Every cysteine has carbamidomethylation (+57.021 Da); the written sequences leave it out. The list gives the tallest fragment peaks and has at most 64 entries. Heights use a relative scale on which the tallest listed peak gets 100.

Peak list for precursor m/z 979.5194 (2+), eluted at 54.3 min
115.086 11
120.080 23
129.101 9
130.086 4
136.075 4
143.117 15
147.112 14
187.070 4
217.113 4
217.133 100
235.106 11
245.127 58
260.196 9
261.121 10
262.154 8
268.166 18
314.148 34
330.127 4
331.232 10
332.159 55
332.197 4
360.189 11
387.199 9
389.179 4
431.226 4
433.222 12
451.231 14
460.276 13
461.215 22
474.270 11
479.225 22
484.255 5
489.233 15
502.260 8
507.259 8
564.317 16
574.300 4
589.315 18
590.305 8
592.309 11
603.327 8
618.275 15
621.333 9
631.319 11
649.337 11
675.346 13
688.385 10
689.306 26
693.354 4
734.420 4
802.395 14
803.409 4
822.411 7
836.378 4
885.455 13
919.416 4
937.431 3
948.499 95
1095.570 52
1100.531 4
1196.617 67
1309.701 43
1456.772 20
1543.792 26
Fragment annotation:
120.080	Imm-F
129.101	y1-H2O+
130.086	y1-NH3+
136.075	Imm-Y
143.117	a2+
147.112	y1+
217.133	internal PF-CO
235.106	internal FS
245.127	internal PF
260.196	y2+
261.121	internal PY
268.166	b3+
314.148	internal PFS-H2O
330.127	internal EEA
331.232	y3+
332.159	internal PFS
360.189	internal PYV
460.276	y4+
474.270	a5+
479.225	internal PFSF
484.255	b5-H2O+
489.233	internal PYVE
502.260	b5+
507.259	internal FPYV
589.315	y5+
590.305	y10-NH3++
592.309	internal PFSFL
618.275	internal PYVEE
621.333	a6+
631.319	b6-H2O+
649.337	b6+
688.385	y6+
693.354	internal PFSFLT
885.455	y15-H2O++
948.499	y8+
1095.570	y9+
1196.617	y10+
1309.701	y11+
1456.772	y12+
1543.792	y13+
Top hit: GLPFSFLTFPYVEEAIK (prob. 99%)
Calculated monoisotopic mass: 1957.0237 Da; Cleavages seen: 13 of 16; Protein: Selenoprotein P (SELENOP, P49908); Order taken from the database: G1-P3, P10-Y11

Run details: Species: Homo sapiens. Dissociation method: HCD.